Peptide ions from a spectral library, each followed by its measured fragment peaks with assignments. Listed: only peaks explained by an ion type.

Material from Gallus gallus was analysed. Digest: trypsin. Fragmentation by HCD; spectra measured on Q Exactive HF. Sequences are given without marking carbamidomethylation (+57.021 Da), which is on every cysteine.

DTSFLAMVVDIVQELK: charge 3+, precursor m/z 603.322
```text
120.0806 [80] <imm. F>
129.1017 [32] <y1-H2O+>
130.0863 [28] <y1-NH3+>
147.1124 [48] <y1+>
185.1292 [17] <LA internal>
189.0865 [100] <a2+>
199.0713 [35] <b2-H2O+>
201.1245 [40] <DI-CO internal>
207.1126 [23] <SF-CO internal>
215.1027 [22] <VD internal>
217.0815 [45] <b2+>
228.1351 [27] <VQ internal>
229.1182 [21] <DI internal>
235.1080 [29] <SF internal>
258.1081 [27] <QE internal>
260.1968 [27] <y2+>
286.1037 [32] <b3-H2O+>
328.1876 [23] <VDI internal>
348.1924 [23] <SFL internal>
357.1768 [22] <VQE internal>
389.2402 [24] <y3+>
433.1729 [21] <b4-H2O+>
499.2878 [16] <y4-H2O+>
500.2724 [28] <y4-NH3+>
517.2970 [29] <y4+>
564.2638 [19] <b5+>
616.3649 [56] <y5+>
635.3044 [32] <b6+>
729.4489 [34] <y6+>
844.4751 [63] <y7+>
943.5465 [44] <y8+>
```
ID confidence: firm, 99%

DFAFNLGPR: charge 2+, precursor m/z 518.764
```text
120.0807 [79] <imm. F>
158.0928 [4] <y1-NH3+>
175.1187 [18] <y1+>
191.1179 [8] <FA-CO internal>
219.1127 [9] <FA internal>
235.1078 [100] <a2+>
255.1451 [7] <y2-NH3+>
262.1184 [4] <FN internal>
263.1026 [31] <b2+>
272.1732 [6] <y2+>
312.1670 [7] <y3-NH3+>
329.1932 [15] <y3+>
334.1394 [8] <b3+>
442.2785 [8] <y4+>
556.3209 [20] <y5+>
703.3883 [31] <y6+>
774.4258 [41] <y7+>
```
ID confidence: firm, 99%